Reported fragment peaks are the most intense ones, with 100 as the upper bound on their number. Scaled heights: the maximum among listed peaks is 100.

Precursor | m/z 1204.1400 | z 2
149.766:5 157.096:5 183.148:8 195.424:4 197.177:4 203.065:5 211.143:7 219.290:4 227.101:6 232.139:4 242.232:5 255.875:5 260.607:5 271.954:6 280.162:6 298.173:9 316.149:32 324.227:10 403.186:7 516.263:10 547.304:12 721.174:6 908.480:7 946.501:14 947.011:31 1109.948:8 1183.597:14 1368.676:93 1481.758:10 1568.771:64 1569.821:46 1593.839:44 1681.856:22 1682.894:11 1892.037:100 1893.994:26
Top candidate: SDLLSPLLSLGQYLW(+31.99)AASLAEK (confidence 0.35)
Observed mass: 2406.265 Da
Peaks accounted for:
547.30,y5
1183.60,y10
1368.68,y12 +GQ
1481.76,y13 +L
1568.77,y14 +S
1681.86,y15 +L
1892.04,y17 +PL
946.50,y17(2+)
203.07,b2 +SD
316.15,b3 +L
516.26,b5 +LS
183.15,int. PL-CO
211.14,int. PL
280.16,int. LSP-H2O
298.17,int. LSP
324.23,int. PLL
947.01,y17(2+) M+1

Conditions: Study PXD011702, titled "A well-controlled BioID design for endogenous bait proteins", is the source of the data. The biological source of the sample is Homo sapiens. The proteins underwent trypsin digestion. The peptides were measured on Q Exactive. Note that fragments of known charge are reported as if singly charged.